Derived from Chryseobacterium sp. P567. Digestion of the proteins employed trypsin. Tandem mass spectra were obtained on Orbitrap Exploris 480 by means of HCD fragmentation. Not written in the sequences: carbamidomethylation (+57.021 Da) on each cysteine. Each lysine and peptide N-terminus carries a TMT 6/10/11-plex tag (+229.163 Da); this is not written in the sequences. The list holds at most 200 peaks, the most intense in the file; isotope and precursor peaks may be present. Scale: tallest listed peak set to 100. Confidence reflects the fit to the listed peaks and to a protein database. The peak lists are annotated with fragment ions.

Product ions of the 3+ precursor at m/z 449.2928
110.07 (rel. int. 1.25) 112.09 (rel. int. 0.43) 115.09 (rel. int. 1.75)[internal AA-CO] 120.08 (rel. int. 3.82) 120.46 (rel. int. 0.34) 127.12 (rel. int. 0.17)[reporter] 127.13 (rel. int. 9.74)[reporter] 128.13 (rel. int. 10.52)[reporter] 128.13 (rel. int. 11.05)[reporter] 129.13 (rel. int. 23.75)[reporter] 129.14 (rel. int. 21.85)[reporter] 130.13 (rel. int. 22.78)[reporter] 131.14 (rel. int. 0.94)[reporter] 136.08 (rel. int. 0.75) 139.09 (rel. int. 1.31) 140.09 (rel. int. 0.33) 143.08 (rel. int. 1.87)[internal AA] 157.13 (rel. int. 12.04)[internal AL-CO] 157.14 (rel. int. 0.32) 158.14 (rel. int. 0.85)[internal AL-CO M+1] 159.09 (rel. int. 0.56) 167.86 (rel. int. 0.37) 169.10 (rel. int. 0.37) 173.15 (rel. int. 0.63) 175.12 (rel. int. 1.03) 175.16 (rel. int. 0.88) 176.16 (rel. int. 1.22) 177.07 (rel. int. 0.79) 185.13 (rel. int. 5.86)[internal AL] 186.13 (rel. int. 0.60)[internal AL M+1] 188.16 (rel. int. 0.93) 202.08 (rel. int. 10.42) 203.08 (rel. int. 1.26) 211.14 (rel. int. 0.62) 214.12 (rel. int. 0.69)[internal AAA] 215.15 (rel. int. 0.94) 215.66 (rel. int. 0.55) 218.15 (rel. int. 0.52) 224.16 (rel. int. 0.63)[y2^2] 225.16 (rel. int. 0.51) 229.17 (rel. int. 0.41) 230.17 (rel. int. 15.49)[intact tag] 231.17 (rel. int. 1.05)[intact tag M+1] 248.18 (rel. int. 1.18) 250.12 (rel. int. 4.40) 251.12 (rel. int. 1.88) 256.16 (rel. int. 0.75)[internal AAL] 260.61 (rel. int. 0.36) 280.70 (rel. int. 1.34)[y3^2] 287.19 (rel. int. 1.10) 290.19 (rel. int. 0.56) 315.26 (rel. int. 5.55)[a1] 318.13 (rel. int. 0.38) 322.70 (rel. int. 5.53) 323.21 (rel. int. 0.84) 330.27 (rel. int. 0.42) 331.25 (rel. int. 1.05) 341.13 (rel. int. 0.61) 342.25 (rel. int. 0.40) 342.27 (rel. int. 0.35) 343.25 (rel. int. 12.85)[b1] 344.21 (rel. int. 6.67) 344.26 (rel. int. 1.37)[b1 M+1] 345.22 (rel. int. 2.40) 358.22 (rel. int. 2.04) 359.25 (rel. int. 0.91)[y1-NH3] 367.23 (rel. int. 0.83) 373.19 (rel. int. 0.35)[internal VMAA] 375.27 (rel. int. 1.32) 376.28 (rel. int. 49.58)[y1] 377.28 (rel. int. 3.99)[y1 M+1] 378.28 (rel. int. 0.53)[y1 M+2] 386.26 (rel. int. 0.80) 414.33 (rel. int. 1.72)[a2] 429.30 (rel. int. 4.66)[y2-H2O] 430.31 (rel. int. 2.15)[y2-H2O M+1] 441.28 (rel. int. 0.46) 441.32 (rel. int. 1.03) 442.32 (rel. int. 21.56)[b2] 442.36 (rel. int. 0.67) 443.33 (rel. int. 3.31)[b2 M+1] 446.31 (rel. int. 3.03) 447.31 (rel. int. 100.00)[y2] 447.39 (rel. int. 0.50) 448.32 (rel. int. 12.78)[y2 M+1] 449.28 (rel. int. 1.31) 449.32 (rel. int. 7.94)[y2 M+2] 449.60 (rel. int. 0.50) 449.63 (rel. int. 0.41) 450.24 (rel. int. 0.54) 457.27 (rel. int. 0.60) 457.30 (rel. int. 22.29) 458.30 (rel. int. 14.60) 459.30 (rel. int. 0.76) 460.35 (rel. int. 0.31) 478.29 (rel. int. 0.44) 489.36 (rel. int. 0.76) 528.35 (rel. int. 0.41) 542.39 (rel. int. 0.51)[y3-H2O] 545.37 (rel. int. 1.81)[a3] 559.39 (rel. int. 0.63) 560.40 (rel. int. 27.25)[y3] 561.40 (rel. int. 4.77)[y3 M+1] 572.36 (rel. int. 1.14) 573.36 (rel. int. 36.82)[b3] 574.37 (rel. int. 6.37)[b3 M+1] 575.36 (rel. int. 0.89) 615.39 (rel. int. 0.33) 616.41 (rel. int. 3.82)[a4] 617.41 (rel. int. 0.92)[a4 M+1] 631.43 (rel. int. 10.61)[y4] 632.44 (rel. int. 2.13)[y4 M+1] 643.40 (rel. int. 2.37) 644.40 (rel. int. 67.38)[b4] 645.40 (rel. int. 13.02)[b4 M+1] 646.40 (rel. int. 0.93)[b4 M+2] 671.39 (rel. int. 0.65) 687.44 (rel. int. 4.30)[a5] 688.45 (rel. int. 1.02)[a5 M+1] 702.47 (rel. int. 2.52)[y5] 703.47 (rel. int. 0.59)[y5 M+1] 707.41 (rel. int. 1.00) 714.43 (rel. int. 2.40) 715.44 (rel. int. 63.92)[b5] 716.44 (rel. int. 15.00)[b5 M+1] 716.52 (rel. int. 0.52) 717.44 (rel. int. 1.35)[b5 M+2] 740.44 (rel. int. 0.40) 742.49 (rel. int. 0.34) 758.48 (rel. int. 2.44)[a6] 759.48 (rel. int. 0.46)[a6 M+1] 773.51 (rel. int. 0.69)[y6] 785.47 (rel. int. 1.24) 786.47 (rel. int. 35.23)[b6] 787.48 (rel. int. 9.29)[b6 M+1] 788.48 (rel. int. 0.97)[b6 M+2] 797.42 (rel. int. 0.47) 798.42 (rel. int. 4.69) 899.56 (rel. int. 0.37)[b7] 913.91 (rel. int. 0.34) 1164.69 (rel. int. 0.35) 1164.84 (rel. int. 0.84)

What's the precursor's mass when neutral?
Multiplying (m/z − 1.00728) by 3 gives a neutral mass of 1344.857 Da.

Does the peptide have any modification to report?
No modification to report.

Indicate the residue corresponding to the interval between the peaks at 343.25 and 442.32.
The spacing of 99.07 matches valine (V), whose residue mass is 99.07.

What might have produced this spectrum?
IVMAAALAK
Certainty: confident

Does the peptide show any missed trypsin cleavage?
Count: 0.

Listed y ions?
y1, y2, y3, y4, y5 and y6.